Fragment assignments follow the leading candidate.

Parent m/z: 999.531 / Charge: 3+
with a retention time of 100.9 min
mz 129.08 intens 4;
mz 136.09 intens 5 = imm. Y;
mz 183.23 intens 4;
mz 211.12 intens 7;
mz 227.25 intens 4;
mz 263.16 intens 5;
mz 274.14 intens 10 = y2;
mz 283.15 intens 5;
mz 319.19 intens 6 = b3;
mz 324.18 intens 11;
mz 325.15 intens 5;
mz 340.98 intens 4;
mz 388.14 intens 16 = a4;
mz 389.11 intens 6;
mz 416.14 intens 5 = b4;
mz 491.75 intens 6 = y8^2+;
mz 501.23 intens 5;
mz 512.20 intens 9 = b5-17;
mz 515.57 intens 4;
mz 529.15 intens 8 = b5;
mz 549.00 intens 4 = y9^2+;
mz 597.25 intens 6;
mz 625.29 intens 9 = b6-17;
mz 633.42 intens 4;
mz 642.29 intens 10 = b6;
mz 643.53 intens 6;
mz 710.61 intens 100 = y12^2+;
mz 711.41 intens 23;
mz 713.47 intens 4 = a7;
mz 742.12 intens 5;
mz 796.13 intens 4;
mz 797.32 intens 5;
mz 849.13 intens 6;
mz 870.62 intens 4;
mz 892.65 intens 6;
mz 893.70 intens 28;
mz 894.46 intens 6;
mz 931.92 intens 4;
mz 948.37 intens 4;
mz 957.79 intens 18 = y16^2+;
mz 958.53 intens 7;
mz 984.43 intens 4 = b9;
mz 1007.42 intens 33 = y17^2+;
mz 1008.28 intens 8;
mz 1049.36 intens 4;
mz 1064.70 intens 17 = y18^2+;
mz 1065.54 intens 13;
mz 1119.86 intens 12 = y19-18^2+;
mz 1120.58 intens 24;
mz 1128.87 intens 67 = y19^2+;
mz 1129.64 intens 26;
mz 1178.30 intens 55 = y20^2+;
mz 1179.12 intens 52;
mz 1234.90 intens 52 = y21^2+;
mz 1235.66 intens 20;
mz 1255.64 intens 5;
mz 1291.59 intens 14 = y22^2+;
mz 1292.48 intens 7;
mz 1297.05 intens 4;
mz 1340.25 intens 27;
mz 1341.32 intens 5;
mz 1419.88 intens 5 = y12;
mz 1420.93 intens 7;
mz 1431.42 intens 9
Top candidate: FGNPLLVQDVESYDPILNPVLNREVR - very high
Modifications: none; Formula: C135H214N36O41; Calculated mass: 2995.5767 Da; Bond coverage: 12 of 25; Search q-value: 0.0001; Residues the ladder does not order: F1-N3, E11-D14, P15-L17, P19-E24, V25-R26

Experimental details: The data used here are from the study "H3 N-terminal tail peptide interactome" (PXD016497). Sampled organism(s): Xenopus laevis. The sample: material: egg extract; extract: biotinylated H3.3 N-terminal tail peptide pull-down, streptavidin beads. Enzyme: trypsin. MS instrument: Orbitrap Fusion | fragmentation: HCD. Expect fragment mass errors of up to 0.5 m/z.